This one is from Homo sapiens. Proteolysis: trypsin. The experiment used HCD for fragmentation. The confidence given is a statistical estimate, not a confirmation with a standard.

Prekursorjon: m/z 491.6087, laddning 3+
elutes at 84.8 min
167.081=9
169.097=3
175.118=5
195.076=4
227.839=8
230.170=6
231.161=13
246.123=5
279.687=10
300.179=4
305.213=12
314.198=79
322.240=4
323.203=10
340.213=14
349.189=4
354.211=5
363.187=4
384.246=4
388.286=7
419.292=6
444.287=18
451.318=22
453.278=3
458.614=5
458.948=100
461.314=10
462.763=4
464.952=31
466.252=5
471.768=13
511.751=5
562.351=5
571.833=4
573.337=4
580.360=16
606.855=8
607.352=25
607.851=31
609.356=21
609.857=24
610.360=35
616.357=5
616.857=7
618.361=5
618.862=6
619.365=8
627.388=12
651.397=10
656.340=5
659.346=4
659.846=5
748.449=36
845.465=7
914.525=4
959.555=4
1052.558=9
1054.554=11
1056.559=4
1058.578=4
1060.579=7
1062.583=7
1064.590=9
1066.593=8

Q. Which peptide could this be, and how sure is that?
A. {"[TMTpro]-RPS[Phospho]PAEK[TMTpro]": "99%"}

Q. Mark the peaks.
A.
m/z 169.10: internal PA
m/z 231.16: b1^2+
m/z 279.69: b2^2+
m/z 305.21: cleaved tag
m/z 314.20: b3-H3PO4^2+
m/z 363.19: b3^2+
m/z 451.32: y1
m/z 458.95: p-H3PO4^3+
m/z 461.31: b1
m/z 462.76: b6-H3PO4^2+
m/z 511.75: b6^2+
m/z 562.35: y2-H2O
m/z 580.36: y2
m/z 627.39: b3-H3PO4
m/z 651.40: y3
m/z 748.45: y4
m/z 914.53: y6-H3PO4

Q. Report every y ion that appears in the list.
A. y1, y2, y3 and y4.

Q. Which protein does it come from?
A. Echinoderm microtubule-associated protein-like 4 (EML4, Q9HC35), residues 174 to 180.

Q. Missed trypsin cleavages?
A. It has none.

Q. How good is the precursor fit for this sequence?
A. The error is -0.2 ppm, given a calculated m/z of 491.6088.